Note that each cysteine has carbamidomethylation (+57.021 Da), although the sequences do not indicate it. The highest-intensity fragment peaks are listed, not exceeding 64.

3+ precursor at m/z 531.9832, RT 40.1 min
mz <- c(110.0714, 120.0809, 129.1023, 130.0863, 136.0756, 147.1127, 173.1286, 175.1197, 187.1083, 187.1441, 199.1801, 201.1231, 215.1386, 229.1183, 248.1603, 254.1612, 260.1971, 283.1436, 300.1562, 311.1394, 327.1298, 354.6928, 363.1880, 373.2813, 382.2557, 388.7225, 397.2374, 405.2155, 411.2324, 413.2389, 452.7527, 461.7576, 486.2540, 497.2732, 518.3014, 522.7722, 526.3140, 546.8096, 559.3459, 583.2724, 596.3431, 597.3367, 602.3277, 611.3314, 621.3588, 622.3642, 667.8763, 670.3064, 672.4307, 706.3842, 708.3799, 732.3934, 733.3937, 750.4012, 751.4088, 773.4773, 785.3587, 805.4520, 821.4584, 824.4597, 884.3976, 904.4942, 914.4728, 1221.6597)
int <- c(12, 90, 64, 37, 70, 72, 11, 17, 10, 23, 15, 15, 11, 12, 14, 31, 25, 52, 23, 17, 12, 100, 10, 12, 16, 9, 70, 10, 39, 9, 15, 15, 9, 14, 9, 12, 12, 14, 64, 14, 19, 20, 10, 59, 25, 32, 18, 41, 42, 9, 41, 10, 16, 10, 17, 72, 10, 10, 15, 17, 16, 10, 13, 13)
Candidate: RPKPGGDITLGELLK
Conf.: very strong
Formula: C71H124N20O21
Theoretical neutral mass: 1592.9250 Da
Error: +1.7 ppm
Matched intensity: 55%
Backbone bonds with an ion: 10 of 14
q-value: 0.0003
Peak assignments: 129.1023 is y1-H2O, 130.0863 is y1-NH3, 147.1127 is y1, 187.1441 is y3^2, 201.1231 is internal DI-CO, 215.1386 is internal IT, 229.1183 is internal DI, 254.1612 is b2, 260.1971 is y2, 300.1562 is internal LGE, 327.1298 is internal PGGD, 354.6928 is b7^2, 373.2813 is y3, 382.2557 is b3, 411.2324 is b8^2, 413.2389 is internal LGEL, 452.7527 is b9-H2O^2, 461.7576 is b9^2, 518.3014 is b10^2, 546.8096 is b11^2, 559.3459 is y5, 602.3277 is b12-H2O^2, 611.3314 is b12^2, 667.8763 is b13^2, 672.4307 is y6, 708.3799 is b7, 773.4773 is y7, 821.4584 is b8, 904.4942 is b9-H2O, 1221.6597 is b12

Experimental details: The protein sample was treated with trypsin for digestion. Note that the instrument was Q Exactive HF.